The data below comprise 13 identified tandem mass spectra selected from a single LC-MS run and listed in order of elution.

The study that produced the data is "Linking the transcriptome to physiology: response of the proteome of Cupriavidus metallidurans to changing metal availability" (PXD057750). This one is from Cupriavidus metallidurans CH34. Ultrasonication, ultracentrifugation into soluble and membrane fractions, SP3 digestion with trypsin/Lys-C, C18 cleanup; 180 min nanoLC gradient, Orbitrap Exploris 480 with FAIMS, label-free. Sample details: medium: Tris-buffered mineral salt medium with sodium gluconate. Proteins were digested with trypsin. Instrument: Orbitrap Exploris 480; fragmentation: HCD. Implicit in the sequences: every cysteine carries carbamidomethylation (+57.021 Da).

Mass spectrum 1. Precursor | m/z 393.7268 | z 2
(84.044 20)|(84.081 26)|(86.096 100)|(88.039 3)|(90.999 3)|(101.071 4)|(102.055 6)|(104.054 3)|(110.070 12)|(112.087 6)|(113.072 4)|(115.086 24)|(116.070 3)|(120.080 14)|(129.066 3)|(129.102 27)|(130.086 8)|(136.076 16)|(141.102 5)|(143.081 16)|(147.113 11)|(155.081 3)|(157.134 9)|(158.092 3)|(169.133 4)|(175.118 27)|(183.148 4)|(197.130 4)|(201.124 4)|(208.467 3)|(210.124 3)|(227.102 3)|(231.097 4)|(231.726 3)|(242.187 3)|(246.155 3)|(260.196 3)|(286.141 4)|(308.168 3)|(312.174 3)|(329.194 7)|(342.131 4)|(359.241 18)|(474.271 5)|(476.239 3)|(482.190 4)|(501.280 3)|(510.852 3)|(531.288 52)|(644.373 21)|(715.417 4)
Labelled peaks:
L/I immonium	86.096
D immonium	88.039
R-17 immonium	112.087
a2	115.086
b2	143.081
y1-17	158.092
y1	175.118
y2	246.155
internal-IGD	286.141
y3	359.241
y4	474.271
y5	531.288
y6	644.373
y7	715.417
Hits:
1) AAIGDIAR (confidence 99%)

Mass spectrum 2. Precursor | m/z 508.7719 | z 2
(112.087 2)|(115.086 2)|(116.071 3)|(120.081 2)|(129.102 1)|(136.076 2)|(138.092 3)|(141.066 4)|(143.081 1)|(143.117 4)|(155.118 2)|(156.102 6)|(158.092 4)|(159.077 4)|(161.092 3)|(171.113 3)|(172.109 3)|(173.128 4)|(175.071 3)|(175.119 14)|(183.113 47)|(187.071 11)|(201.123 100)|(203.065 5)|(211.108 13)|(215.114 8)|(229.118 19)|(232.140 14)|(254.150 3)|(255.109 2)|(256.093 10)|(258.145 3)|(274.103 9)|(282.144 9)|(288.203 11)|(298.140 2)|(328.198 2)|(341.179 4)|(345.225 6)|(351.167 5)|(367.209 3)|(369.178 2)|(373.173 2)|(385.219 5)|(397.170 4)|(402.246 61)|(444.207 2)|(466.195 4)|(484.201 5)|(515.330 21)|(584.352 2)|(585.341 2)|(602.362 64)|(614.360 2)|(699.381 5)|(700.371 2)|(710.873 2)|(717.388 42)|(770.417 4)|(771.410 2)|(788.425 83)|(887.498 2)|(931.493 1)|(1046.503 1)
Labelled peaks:
R-17 immonium	112.087
internal-VA-28	143.117
y1-17	158.092
internal-AD-28	159.077
internal-VA	171.113
internal-DS-28	175.071
y1	175.119
internal-AD	187.071
a2	201.123
internal-DS	203.065
b2-18	211.108
y2-17	215.114
b2	229.118
y2	232.140
internal-ADS-18	256.093
internal-SLG	258.145
internal-ADS	274.103
b3-18	282.144
y3-17	328.198
y3	345.225
internal-VADS	373.173
y4-17	385.219
b4-18	397.170
y4	402.246
b5-18	484.201
y5	515.330
y6-18	584.352
y6-17	585.341
y6	602.362
y7-18	699.381
y7	717.388
y8-18	770.417
y8	788.425
y9	887.498
Hits:
1) EVADSLGLGR (confidence 99%)

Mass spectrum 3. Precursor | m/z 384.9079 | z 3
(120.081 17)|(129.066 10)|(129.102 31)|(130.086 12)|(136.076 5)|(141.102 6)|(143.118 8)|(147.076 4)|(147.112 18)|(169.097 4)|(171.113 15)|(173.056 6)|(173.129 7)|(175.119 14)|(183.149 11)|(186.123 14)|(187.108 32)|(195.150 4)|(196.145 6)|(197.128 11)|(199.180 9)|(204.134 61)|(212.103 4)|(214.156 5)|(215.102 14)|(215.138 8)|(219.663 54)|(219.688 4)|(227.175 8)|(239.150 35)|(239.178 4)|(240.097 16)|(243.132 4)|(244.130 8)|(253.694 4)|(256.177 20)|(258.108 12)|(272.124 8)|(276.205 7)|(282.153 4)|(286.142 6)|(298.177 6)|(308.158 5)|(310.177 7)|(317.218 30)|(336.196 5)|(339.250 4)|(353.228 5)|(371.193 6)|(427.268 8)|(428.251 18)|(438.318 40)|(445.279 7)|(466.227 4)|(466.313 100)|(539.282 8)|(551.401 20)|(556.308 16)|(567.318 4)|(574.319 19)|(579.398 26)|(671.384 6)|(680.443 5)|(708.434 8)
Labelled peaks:
b2-17^2	120.081
y1-18	129.102
y1-17	130.086
internal-IG-28	143.118
y1	147.112
internal-IG	171.113
y2-18	186.123
y2-17	187.108
internal-LL-28	199.180
y2	204.134
internal-LE-28	215.138
internal-LL	227.175
b2-17	239.150
internal-EQ-18	240.097
internal-LE	243.132
b2	256.177
internal-EQ	258.108
y3	317.218
b3	353.228
internal-LEQ	371.193
y4-18	427.268
y4-17	428.251
a4	438.318
y4	445.279
b4	466.313
a5	551.401
y5-18	556.308
y5	574.319
b5	579.398
a6	680.443
b6	708.434
Hits:
1) VRPLLEQIGK (confidence 99%)

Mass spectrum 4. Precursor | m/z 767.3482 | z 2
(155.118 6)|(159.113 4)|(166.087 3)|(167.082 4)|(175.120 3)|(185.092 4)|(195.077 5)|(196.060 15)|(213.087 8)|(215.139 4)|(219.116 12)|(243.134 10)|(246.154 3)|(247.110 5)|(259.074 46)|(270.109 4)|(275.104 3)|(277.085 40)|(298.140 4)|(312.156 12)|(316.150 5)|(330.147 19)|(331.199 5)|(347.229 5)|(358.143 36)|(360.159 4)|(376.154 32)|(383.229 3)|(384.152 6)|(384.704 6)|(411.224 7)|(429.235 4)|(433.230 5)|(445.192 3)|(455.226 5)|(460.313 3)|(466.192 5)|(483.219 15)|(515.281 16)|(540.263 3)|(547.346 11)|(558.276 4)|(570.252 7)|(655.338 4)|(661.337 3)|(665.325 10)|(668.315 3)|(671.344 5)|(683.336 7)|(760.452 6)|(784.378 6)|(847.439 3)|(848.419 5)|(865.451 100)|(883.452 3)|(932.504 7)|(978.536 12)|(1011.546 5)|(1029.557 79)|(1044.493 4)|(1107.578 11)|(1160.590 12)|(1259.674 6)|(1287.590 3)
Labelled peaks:
a2	219.116
b2	247.110
b3-64	298.140
b6-64	483.219
y11^2	558.276
y6	668.315
y10	1044.493
y13	1287.590
Hits:
1) M(ox)VDGAGTAFSTDAFK (confidence 90%)

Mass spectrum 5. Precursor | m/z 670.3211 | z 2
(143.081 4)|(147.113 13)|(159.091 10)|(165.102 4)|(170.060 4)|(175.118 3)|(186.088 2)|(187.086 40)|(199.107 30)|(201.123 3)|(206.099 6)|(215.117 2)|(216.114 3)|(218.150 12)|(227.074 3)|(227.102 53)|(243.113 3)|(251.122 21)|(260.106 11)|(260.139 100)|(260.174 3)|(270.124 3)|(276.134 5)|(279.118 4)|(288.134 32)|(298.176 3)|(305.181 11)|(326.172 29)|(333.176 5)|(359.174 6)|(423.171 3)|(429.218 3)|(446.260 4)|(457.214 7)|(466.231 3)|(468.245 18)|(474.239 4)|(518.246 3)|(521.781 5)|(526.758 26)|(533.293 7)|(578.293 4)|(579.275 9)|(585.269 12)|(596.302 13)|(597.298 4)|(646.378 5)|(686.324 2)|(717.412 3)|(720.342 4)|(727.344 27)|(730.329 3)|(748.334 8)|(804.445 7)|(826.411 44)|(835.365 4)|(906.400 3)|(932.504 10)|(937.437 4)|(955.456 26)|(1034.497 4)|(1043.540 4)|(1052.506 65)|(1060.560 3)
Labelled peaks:
y1	147.113
W immonium	159.091
internal-PE-28	199.107
y2-17	201.123
y2	218.150
internal-PE	227.102
internal-MQ	260.106
a2	260.139
b2-18	270.124
b2	288.134
y3	305.181
internal-PEV	326.172
internal-VMQ	359.174
internal-MQY	423.171
internal-PEVM	457.214
y4	468.245
y9-17^2	518.246
y9^2	526.758
y5-18	578.293
y5-17	579.275
internal-PEVMQ	585.269
y5	596.302
y6	727.344
internal-PEVMQY	748.334
y7	826.411
y8-18	937.437
y8	955.456
y9-18	1034.497
y9	1052.506
Hits:
1) TWPEVMQYSAK (confidence 99%)

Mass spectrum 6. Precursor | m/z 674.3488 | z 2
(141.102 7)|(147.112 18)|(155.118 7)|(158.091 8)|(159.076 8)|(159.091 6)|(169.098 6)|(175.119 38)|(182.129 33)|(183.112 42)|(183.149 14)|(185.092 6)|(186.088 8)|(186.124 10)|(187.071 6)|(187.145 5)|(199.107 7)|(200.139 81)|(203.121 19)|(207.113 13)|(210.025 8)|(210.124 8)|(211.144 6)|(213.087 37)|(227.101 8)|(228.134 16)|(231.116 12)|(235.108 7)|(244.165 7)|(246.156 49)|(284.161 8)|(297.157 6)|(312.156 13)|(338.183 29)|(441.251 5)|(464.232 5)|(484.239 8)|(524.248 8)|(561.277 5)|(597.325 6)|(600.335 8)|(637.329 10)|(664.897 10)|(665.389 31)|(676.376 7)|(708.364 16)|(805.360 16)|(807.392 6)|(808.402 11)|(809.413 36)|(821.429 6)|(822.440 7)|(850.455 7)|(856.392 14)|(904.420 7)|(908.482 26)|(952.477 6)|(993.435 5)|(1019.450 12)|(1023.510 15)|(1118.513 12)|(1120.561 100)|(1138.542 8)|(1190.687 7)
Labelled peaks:
y1-17	158.091
internal-DA-28	159.076
y1	175.119
internal-PD-28	185.092
internal-DA	187.071
a2	200.139
b2-18	210.124
internal-PD	213.087
b2	228.134
y2	246.156
internal-VPD	312.156
internal-PDVTA	484.239
y4	524.248
internal-PDVTAI	597.325
y5	637.329
y6	708.364
y7	809.413
y8	908.482
y9	1023.510
y10	1120.561
Hits:
1) QVPDVTAIYDAR (confidence 99%)

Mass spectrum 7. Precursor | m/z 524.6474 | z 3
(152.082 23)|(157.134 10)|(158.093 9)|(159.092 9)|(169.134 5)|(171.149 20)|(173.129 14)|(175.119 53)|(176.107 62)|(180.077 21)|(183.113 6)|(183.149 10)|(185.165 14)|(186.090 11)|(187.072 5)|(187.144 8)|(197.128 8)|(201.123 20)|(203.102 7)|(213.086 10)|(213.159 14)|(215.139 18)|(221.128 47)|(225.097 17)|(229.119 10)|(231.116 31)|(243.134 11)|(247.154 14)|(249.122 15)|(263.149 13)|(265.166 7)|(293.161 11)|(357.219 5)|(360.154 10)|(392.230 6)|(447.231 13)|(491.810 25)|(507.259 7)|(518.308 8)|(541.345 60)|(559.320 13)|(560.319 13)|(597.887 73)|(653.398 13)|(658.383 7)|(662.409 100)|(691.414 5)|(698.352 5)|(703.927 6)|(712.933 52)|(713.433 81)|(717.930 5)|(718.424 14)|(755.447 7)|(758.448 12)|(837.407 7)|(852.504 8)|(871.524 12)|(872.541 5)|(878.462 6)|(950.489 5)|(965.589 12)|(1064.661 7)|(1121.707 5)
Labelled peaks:
y1-17	158.093
internal-VT-28	173.129
y1	175.119
internal-VT-18	183.113
internal-IV-28	185.165
internal-TI-28	187.144
internal-TI-18	197.128
internal-VT	201.123
internal-IV	213.159
internal-TI	215.139
a2	221.128
b2-18	231.116
internal-EI	243.134
b2	249.122
y6^2	357.219
b3-18	360.154
y8^2	491.810
y9^2	541.345
y10^2	597.887
y11-18^2	653.398
y11^2	662.409
y12-18^2	703.927
y12^2	712.933
y6	713.433
y7-17	852.504
y8-17	965.589
y9-17	1064.661
Hits:
1) FTEIVLRPQVTIR (confidence 99%)

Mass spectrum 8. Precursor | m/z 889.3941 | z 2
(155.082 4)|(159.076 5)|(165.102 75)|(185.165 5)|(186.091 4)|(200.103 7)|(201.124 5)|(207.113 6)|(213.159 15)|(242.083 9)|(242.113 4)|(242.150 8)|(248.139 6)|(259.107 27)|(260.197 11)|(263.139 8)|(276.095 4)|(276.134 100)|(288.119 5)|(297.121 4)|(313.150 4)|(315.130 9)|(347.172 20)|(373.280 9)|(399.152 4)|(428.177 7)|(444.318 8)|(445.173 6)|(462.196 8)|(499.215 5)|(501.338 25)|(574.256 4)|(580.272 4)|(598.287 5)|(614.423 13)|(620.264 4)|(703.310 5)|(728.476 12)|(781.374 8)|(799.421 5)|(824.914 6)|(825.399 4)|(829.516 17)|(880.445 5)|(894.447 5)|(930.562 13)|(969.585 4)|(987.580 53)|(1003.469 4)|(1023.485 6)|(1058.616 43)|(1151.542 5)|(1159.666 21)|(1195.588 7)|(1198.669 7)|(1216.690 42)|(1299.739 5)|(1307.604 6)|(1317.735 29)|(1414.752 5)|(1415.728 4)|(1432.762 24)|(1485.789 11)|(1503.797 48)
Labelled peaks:
a2	207.113
y6	781.374
y7	894.447
y8	1023.485
y9	1151.542
Hits:
1) SFDNYQEIGAWYER (confidence 90%)
Likely also present: FQADTGTAGTTNLGALLK (2+), giving y2 260.197, b2 276.134, b3 347.172, y3 373.280, y4 444.318, b4 462.196, y5 501.338, y6 614.423, b6 620.264, y8 829.516, y9 930.562, y10 987.580, y11 1058.616, y12 1159.666, y13 1216.690, y14 1317.735, y15 1432.762, y16 1503.797

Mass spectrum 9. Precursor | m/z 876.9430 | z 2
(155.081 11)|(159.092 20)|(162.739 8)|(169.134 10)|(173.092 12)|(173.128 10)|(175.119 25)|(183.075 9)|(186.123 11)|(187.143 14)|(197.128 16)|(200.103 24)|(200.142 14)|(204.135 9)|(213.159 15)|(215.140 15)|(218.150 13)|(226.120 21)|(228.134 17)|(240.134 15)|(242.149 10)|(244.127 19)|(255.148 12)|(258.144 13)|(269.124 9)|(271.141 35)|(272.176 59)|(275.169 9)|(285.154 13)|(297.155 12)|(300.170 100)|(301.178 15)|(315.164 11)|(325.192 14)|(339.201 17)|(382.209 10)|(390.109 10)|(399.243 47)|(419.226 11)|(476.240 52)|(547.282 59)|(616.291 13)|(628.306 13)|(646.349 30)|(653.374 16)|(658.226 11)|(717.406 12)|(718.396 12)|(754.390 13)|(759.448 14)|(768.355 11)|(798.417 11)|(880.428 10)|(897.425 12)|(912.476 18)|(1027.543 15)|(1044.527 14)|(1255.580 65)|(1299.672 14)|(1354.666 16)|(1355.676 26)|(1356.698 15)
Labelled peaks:
W immonium	159.092
y2-18	244.127
a2	272.176
b2	300.170
b3	399.243
y5	616.291
y8-17	897.425
y11	1255.580
y12	1354.666
y12 13C	1355.676
Hits:
1) WLVVPDEQGLQEPDK (confidence 90%)

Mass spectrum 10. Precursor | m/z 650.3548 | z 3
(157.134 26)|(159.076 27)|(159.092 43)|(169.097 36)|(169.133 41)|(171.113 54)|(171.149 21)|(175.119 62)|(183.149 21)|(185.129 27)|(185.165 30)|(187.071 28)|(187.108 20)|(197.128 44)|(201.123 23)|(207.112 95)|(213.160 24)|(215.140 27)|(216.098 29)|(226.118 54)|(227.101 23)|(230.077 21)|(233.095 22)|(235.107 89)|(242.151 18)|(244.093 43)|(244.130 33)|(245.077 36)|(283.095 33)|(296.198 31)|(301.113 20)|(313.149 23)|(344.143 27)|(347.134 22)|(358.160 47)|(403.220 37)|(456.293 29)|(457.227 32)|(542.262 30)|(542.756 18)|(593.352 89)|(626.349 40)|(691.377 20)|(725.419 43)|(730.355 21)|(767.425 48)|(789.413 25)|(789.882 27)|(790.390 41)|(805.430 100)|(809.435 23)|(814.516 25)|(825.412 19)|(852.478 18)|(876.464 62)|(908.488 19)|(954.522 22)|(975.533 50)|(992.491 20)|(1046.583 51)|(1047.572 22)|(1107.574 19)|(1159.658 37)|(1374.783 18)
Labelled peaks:
y1	175.119
a2	207.112
b2	235.107
internal-AVA	242.151
internal-VDE	344.143
internal-DEL	358.160
y7^2	403.220
y4	456.293
internal-VDEL	457.227
y5	593.352
b7	790.390
y7	805.430
y8	876.464
y9	975.533
y10	1046.583
y11	1159.658
Hits:
1) YAVDELVLAVAPDHPLAR (confidence 99%)

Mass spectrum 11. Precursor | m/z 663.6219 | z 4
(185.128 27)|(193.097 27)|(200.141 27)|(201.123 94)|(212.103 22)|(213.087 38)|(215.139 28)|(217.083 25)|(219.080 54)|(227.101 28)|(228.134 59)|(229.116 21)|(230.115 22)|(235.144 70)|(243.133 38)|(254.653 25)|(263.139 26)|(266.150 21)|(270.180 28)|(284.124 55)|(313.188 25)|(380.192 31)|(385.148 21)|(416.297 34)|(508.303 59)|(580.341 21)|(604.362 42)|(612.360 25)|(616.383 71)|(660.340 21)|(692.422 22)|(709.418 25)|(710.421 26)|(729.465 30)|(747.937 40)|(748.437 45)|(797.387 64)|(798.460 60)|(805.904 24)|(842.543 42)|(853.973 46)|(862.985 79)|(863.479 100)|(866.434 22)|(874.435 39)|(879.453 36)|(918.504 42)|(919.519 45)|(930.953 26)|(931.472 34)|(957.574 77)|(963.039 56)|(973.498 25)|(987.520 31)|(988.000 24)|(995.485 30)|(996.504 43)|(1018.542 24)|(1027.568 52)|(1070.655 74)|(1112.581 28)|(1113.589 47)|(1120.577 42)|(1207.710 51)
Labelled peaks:
y3-17^2	200.141
b3	270.180
y3	416.297
b6-18	580.341
y10^2	604.362
y5	616.383
y6	729.465
y13^2	747.937
y13^2 13C	748.437
y14^2	798.460
y7	842.543
y15-18^2	853.973
y15^2	862.985
y15^2 13C	863.479
y16^2	919.519
y8	957.574
y17^2	963.039
b19^2	1018.542
y18^2	1027.568
y9	1070.655
y10	1207.710
Hits:
1) VAVQTVESIETSSLHLDLIAELKR (confidence 99%)

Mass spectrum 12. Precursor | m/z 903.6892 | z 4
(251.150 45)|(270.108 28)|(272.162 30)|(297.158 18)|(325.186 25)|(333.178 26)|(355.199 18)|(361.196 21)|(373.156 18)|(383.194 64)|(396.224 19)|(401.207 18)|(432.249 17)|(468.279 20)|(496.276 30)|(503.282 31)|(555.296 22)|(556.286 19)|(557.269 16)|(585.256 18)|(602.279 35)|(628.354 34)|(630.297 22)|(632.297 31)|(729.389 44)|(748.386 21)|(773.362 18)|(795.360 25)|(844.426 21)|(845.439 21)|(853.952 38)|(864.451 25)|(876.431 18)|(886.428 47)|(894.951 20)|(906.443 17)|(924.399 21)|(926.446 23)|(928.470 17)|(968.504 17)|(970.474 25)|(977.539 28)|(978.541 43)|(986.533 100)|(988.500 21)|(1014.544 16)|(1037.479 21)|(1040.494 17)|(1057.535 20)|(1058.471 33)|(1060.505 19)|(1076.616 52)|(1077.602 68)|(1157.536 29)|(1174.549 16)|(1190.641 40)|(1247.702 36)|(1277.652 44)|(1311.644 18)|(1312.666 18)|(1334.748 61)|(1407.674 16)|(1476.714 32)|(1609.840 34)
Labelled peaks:
y2	361.196
b6-17	585.256
b6	602.279
y5	628.354
y14-18^2	773.362
y7	844.426
y16^2	886.428
b9	926.446
y18^2	970.474
y9	1014.544
b24^2	1174.549
y27^2	1407.674
y13	1476.714
Hits:
1) TGTDNIPVQMMAGLTAAPAHASPDYSGLDTPAVWR (confidence 90%)

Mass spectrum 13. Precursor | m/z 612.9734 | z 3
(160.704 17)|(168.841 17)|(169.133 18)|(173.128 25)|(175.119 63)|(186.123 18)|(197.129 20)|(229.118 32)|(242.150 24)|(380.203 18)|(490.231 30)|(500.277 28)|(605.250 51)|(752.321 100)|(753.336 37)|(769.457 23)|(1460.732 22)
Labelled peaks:
y1	175.119
b2	229.118
y4	490.231
b5	500.277
y5	605.250
y6	752.321
Hits:
1) IDLSALEMLVFDEADR (confidence 90%)